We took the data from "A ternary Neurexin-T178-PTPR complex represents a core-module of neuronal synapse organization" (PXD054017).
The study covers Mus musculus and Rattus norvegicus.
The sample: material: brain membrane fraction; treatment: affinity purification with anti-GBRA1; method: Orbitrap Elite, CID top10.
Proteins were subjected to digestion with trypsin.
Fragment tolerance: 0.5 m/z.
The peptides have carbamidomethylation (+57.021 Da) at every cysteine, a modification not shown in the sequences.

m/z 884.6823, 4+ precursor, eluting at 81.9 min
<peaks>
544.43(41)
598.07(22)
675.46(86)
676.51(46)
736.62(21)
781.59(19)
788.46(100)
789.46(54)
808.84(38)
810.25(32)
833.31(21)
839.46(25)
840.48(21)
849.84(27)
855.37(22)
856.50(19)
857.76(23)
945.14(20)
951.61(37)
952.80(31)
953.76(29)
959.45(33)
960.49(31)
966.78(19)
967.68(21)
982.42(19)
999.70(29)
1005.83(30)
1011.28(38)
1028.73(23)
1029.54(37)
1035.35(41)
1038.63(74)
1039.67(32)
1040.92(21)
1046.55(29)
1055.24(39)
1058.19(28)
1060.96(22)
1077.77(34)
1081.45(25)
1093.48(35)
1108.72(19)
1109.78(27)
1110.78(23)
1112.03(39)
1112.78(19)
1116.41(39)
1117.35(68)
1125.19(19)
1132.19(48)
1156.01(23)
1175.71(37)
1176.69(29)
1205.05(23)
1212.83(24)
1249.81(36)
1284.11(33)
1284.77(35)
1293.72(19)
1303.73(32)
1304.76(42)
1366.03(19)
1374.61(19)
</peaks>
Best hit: GDFLASLENDIKPAFGTNQEDYASYIMNGIIK isolated at M+1, tentative; or GDFLASLENDIKPAFGTN(+0.98)QEDYASYIMNGIIK, speculative; or GDFLASLEN(+0.98)DIKPAFGTNQEDYASYIMNGIIK, speculative; or GDFLASLENDIKPAFGTNQ(+0.98)EDYASYIMNGIIK, speculative
Measured neutral mass: 3534.700 Da (M+1 peak)
What each peak is under the best match:
<peaks>
544.43(41) (y5)
598.07(22) (n/a)
675.46(86) (y6)
676.51(46) (y6 iso1)
736.62(21) (b14++)
781.59(19) (n/a)
788.46(100) (y7)
789.46(54) (y7 iso1)
808.84(38) (n/a)
810.25(32) (b15++)
833.31(21) (n/a)
839.46(25) (n/a)
840.48(21) (n/a)
849.84(27) (n/a)
855.37(22) (n/a)
856.50(19) (n/a)
857.76(23) (n/a)
945.14(20) (n/a)
951.61(37) (y8)
952.80(31) (n/a)
953.76(29) (n/a)
959.45(33) (y17++)
960.49(31) (n/a)
966.78(19) (n/a)
967.68(21) (n/a)
982.42(19) (y26+++)
999.70(29) (n/a)
1005.83(30) (n/a)
1011.28(38) (y27+++)
1028.73(23) (n/a)
1029.54(37) (n/a)
1035.35(41) (n/a)
1038.63(74) (y9)
1039.67(32) (y9 iso1)
1040.92(21) (n/a)
1046.55(29) (n/a)
1055.24(39) (n/a)
1058.19(28) (n/a)
1060.96(22) (n/a)
1077.77(34) (n/a)
1081.45(25) (n/a)
1093.48(35) (n/a)
1108.72(19) (n/a)
1109.78(27) (y10)
1110.78(23) (y10 iso1)
1112.03(39) (n/a)
1112.78(19) (n/a)
1116.41(39) (y20++)
1117.35(68) (n/a)
1125.19(19) (n/a)
1132.19(48) (b21++)
1156.01(23) (n/a)
1175.71(37) (b11)
1176.69(29) (b11 iso1)
1205.05(23) (n/a)
1212.83(24) (n/a)
1249.81(36) (n/a)
1284.11(33) (n/a)
1284.77(35) (n/a)
1293.72(19) (n/a)
1303.73(32) (b12)
1304.76(42) (n/a)
1366.03(19) (n/a)
1374.61(19) (n/a)
</peaks>